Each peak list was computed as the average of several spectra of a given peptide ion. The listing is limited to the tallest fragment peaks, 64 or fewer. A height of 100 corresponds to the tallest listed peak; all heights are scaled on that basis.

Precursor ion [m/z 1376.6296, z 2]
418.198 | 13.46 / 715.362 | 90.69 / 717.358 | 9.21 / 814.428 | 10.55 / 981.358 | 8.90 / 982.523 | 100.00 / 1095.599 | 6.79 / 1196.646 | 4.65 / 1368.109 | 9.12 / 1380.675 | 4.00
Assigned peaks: 418.198 y4; 715.362 y7; 814.428 y8; 981.358 b9; 982.523 y10; 1095.599 y11; 1196.646 y12
ID: EGTYENTEGC[+57.0215]TQWTIPAVPTVGDAR
Chance of being right: 0.90
PTMs: carbamidomethylation on C10
Calculated monoisotopic mass: 2751.2446 Da
Backbone bonds with an ion: 7 of 24

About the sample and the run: Sample species: Zea mays. The peptide ions were fragmented by CID.